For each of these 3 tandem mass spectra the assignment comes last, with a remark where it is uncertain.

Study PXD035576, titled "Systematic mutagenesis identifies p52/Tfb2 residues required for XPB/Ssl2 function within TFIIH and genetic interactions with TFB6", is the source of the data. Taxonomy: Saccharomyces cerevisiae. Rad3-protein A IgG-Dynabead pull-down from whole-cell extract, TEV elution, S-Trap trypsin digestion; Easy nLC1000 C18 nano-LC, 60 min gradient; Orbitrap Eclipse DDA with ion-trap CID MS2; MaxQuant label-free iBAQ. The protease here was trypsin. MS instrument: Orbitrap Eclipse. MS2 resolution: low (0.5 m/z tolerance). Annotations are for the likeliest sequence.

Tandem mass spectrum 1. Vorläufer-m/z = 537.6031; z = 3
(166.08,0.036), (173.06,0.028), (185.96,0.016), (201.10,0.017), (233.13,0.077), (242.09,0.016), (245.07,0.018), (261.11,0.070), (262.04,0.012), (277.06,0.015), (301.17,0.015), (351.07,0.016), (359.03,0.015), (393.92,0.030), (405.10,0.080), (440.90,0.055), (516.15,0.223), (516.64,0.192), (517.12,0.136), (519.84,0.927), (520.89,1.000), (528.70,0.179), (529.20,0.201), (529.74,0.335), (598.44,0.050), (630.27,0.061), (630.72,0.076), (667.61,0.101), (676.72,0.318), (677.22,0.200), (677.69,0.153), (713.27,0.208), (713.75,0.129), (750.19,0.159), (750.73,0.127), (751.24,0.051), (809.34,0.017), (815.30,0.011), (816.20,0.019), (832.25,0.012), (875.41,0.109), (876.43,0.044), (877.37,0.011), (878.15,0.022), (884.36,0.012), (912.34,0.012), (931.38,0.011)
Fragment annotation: y2^2 (166.08), y5 (630.27), y9^2 (516.64), y10^2 (598.44), y12^2 (713.27)
First choice: GKDDYGVM[Oxidation]VLADRR
P(correct): 90%

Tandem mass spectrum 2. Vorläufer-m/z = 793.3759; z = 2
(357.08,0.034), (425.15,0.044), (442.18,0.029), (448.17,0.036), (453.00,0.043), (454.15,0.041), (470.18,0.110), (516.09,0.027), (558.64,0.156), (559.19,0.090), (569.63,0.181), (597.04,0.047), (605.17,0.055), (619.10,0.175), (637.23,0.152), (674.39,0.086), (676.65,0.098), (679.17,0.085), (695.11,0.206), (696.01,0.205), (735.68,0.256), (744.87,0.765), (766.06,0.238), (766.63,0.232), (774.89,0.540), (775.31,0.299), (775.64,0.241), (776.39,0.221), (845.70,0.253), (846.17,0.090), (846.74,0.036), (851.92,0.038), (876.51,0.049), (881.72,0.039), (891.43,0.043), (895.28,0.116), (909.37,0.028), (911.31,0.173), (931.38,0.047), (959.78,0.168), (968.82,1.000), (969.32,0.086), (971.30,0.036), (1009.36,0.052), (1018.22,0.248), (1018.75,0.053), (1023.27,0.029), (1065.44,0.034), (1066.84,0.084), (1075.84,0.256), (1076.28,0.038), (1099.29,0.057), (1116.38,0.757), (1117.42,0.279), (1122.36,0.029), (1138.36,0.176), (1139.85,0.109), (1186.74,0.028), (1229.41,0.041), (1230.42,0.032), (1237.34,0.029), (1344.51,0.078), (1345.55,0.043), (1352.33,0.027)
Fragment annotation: -
First choice: unknown

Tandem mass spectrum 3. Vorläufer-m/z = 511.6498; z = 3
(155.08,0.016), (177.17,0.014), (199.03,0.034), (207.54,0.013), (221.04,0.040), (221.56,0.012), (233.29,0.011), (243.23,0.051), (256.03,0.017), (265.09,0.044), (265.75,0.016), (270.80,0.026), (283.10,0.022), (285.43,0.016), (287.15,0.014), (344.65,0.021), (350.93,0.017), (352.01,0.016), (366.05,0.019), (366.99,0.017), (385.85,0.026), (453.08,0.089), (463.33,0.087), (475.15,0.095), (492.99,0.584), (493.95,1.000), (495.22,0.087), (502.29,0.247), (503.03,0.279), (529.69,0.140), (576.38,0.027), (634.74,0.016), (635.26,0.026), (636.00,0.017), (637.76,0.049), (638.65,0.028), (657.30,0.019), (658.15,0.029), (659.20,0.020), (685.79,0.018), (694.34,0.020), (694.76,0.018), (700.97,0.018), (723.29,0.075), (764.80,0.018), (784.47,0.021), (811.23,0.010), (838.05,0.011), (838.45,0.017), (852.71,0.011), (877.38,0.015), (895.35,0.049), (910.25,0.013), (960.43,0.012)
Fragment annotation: -
First choice: not identified